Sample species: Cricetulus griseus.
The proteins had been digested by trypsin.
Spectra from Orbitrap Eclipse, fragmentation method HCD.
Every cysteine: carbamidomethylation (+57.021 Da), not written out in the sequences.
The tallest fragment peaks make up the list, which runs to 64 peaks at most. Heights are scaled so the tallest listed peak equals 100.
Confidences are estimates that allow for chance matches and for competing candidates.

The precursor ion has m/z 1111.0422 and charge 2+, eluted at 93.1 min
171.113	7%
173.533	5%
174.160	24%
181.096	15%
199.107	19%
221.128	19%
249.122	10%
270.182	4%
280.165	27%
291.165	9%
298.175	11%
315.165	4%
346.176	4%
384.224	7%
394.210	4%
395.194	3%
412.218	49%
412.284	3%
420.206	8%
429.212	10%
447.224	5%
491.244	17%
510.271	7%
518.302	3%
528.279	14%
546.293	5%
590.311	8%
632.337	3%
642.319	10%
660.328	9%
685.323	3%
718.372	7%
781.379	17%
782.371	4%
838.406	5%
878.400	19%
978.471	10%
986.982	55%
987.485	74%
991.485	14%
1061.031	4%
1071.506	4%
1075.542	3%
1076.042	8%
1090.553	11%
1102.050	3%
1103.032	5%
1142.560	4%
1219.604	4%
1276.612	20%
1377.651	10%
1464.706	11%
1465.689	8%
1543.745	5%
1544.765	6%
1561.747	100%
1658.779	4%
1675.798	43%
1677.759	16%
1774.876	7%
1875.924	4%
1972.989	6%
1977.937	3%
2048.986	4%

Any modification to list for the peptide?
No.

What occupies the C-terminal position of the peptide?
Lysine [K].

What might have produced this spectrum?
1. TFPTVNPSTGEVICQVAEGSK [secure]

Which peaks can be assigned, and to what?
internal-VA	171.113
internal-PT-H2O	181.096
internal-PT	199.107
a2	221.128
b2	249.122
internal-PTV-H2O	280.165
y3	291.165
internal-PTV	298.175
internal-TVN	315.165
b3	346.176
internal-PTVN	412.218
y4	420.206
b4-H2O	429.212
b4	447.224
y5	491.244
b5-H2O	528.279
b5	546.293
y6	590.311
a6	632.337
b6-H2O	642.319
b6	660.328
y7	718.372
y15++	781.379
y16++	838.406
y8	878.400
y19-NH3++	978.471
y19++	986.982
y19++ M+1	987.485
y9	991.485
y10	1090.553
p-H2O++	1102.050
y11	1219.604
y12	1276.612
y13	1377.651
y14	1464.706
y15-H2O	1543.745
y15	1561.747
y16-NH3	1658.779
y16	1675.798
y17	1774.876
y18	1875.924
y19	1972.989

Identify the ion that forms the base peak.
mz=1561.747; ion=y15; description=the last 15 residues (PSTGEVICQVAEGSK), charge 1+

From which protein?
aldehyde dehydrogenase (NAD(+)) (H671_4g11405, A0A061IA65), residues 1002 to 1022; number of other genes with the same peptide: 1.

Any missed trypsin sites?
None present.

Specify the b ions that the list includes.
b2, b3, b4, b5 and b6.